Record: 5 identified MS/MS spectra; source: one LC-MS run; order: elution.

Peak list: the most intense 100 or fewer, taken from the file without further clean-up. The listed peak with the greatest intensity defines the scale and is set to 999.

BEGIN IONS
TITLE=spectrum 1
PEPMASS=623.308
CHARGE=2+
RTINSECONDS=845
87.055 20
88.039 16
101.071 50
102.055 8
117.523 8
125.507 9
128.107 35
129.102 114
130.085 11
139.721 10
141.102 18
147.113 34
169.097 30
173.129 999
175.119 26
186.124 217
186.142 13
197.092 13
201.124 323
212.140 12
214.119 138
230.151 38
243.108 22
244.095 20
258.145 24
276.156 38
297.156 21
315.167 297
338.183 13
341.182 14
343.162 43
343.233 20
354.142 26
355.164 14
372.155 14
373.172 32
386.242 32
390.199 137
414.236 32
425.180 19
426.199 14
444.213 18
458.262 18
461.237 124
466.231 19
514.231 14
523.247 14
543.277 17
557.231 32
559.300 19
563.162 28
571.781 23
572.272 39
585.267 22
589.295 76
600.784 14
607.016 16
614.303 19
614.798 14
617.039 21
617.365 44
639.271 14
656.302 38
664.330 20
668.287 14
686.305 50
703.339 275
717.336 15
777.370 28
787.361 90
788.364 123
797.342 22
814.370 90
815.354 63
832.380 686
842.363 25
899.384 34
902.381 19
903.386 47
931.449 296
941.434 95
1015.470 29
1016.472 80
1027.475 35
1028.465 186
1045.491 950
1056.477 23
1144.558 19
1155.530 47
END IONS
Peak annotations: y1 +K 147.113, y2 +E 276.156, y3 +N 390.199, y4 +A 461.237, y5 +Q 589.295, y6 +N 703.339, y7 +E 832.380, y8 +V 931.449, y8 2+ 466.231, y9 +N 1045.491, y9 2+ 523.247, y10 +V 1144.558, b2 +TV 201.124, b3 +N 315.167, b4 +V 414.236, b5 +E 543.277, y1-H2O 129.102, y1-NH3 130.085, y2-H2O 258.145, y3-NH3 373.172, y4-NH3 444.213, y5-NH3 572.272, y6-NH3 686.305, y7-H2O 814.370, y7-NH3 815.354, y9-H2O 1027.475, y9-NH3 1028.465, b3-H2O 297.156, a2 173.129, a4 386.242, prec-H2O 2+ 614.303, int(VN-CO) 186.124, int(VN) 214.119, int(NQ) 243.108, int(EN) 244.095, int(NVE) 343.162, int(ENQ-H2O) 354.142, int(ENQ) 372.155, Imm-N 87.055, Imm-Q 101.071, Imm-E 102.055
Top hit: TVNVENQANEK (99%)
Modified residues: none | Explained intensity: 81% | Bond coverage: 10 of 10 | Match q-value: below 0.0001 | Protein match: Transmembrane protein (TGME49_258462, S8F3Y2) | Order taken from the database: none

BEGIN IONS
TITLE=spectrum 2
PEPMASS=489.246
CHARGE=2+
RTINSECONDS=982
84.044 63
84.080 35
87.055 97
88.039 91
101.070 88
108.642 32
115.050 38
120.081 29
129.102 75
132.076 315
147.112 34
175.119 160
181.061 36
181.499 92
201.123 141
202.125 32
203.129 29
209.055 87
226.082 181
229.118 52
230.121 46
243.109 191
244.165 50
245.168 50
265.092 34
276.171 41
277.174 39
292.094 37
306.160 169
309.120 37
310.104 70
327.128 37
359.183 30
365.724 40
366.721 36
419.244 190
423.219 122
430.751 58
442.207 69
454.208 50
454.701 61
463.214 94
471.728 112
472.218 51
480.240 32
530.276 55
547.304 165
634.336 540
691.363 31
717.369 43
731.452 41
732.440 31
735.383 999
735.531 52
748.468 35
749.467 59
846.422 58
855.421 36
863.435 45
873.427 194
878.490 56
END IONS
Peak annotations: y1 +R 175.119, y2 +M 306.160, y3 +L 419.244, y4 +Q 547.304, y5 +S 634.336, y6 +T 735.383, y7 +Q 863.435, b2 +NQ 243.109, y4-NH3 530.276, y6-H2O 717.369, y7-NH3 846.422, y7-H2O 2+ 423.219, b2-NH3 226.082, b3-NH3 327.128, a1 87.055, prec-H2O 2+ 480.240, Imm-Q-NH3 84.044, Imm-Q 101.070
Top hit: NQTSQLMR (99%)
Modified residues: none | Explained intensity: 55% | Bond coverage: 7 of 7 | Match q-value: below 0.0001 | Protein match: 60S ribosomal protein L7a (RPL7A, A0A125YW75) | Order taken from the database: none

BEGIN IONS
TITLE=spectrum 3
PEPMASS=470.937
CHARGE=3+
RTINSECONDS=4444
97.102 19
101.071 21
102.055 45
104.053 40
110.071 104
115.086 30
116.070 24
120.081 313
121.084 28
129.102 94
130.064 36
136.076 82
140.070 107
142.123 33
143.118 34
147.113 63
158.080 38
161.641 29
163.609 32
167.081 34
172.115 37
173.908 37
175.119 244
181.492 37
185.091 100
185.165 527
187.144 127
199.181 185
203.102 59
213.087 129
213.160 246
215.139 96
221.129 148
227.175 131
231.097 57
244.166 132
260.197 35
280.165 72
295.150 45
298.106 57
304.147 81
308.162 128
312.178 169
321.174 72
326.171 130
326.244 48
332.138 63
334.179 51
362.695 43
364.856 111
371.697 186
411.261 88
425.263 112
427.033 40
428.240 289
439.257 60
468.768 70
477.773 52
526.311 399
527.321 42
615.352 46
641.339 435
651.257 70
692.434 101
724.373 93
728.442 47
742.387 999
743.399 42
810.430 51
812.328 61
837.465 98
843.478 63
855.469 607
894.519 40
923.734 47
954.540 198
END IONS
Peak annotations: y1 +R 175.119, y2 +H 312.178, y3 +L 425.263, y4 +T 526.311, y5 +D 641.339, y5 2+ 321.174, y6 +T 742.387, y6 2+ 371.697, y7 +L 855.469, y7 2+ 428.240, y8 +V 954.540, y8 2+ 477.773, b2 +ET 231.097, y2-NH3 295.150, y6-H2O 724.373, y6-H2O 2+ 362.695, y7-H2O 837.465, y8-H2O 2+ 468.768, b2-H2O 213.087, b3-H2O 326.171, b4-H2O 439.257, a1 102.055, a2 203.102, int(LV-CO) 185.165, int(TL-CO) 187.144, int(LL-CO) 199.181, int(LV) 213.160, int(TL) 215.139, int(LL) 227.175, int(LLV) 326.244, Imm-H 110.071
Top hit: ETLLVLTDTLHR (99%)
Modified residues: none | Explained intensity: 68% | Bond coverage: 9 of 11 | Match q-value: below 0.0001 | Protein match: Exportin 1, putative (TGME49_249530, S8G0P0) | Order taken from the database: E1-T2

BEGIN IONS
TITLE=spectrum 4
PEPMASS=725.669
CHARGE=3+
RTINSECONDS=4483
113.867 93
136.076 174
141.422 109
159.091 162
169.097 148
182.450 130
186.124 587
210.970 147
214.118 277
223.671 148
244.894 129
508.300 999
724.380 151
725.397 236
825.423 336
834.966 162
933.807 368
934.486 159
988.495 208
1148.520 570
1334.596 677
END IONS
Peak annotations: y4 508.300, y7 +TTD 825.423, y8 +Y 988.495, y9 +C[+57.0215] 1148.520, y10 +W 1334.596, b2 +NV 214.118, a2 186.124, Imm-Y 136.076, Imm-W 159.091
Top hit: NVNAEAEIWC[+57.0215]YTTDPHVR (90%)
Modified residues: carbamidomethylation on C10 | Explained intensity: 67% | Bond coverage: 6 of 17 | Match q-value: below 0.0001 | Protein match: Cysteine repeat modular protein A (TGRH88_069420, A0A7J6K144) | Order taken from the database: N1-V2, N3-I8, T12-D14, P15-R18

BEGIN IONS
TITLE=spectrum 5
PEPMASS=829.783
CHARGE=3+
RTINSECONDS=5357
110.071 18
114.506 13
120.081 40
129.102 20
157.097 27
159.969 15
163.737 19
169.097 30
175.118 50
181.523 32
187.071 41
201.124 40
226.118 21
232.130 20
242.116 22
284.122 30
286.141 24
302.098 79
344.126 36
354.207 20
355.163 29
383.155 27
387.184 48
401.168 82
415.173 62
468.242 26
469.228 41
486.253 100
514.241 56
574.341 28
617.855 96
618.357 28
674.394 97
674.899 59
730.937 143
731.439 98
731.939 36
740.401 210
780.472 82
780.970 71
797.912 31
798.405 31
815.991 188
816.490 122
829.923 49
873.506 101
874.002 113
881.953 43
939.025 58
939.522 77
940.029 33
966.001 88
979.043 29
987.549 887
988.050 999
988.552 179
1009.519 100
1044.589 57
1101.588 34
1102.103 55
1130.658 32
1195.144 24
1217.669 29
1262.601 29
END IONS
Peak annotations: y1 +R 175.118, y12 2+ 574.341, y13 2+ +S 617.855, y14 2+ +L 674.394, y15 2+ +L 730.937, y16 2+ +V 780.472, y17 2+ +A 815.991, y18 2+ +D 873.506, y19 2+ +M 939.025, y20 2+ +P 987.549, b2 +VG 157.097, b3 +E 286.141, b4 +D 401.168, y12-NH3 1130.658, y13-NH3 1217.669, y20-NH3 2+ 979.043, b4-H2O 383.155, a2 129.102, int(AP) 169.097, int(GE) 187.071, int(LS) 201.124, int(PGA) 226.118, int(GED) 302.098, int(PMD) 344.126, y13 2+ iso1 618.357, y14 2+ iso1 674.899, y15 2+ iso1 731.439, y15 2+ iso2 731.939, y16 2+ iso1 780.970, y17 2+ iso1 816.490, y18 2+ iso1 874.002, y19 2+ iso1 939.522, y19 2+ iso2 940.029, y20 2+ iso1 988.050, y20 2+ iso2 988.552
Top hit: VGEDLPMDAVLLSPGAAVRPGAPVR (99%)
Modified residues: none | Explained intensity: 75% | Bond coverage: 13 of 24 | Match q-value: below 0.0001 | Protein match: Pre-rRNA processing protein (TGME49_225125, S8GF05) | Order taken from the database: V1-G2, P14-V24

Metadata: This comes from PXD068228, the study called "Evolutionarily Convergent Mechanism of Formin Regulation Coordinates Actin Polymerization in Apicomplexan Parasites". Taxonomy: Toxoplasma gondii ME49. Recorded for this sample: strain: ME49; extract: in-gel tryptic digest. The peptides result from digestion with trypsin. The measurements were made on Orbitrap Eclipse.